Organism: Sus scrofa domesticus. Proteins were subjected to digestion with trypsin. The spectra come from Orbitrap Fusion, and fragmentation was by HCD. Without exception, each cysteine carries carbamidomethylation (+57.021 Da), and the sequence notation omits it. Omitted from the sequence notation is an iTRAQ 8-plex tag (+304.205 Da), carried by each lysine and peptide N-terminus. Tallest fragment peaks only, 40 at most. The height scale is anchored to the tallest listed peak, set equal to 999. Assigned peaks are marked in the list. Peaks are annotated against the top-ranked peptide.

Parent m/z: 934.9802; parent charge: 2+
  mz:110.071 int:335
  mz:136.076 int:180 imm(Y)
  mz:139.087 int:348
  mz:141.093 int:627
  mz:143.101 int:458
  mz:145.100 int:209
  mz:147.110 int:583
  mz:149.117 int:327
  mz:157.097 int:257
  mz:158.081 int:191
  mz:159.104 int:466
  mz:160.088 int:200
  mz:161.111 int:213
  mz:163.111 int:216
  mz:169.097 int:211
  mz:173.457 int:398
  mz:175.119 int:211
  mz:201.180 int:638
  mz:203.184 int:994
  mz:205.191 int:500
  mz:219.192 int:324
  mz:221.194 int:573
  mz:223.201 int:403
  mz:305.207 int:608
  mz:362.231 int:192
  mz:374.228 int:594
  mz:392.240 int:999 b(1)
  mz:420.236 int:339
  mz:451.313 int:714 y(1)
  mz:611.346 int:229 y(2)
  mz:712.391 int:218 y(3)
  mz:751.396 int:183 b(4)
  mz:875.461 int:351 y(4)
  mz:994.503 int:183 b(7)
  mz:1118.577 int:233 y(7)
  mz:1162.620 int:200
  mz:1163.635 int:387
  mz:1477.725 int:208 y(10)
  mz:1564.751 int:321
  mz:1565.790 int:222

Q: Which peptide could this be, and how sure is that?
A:
1. SPFDSGVYTCK - high

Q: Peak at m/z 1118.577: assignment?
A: m/z 1118.577: y(7), the last 7 residues (SGVYTCK), charge 1+.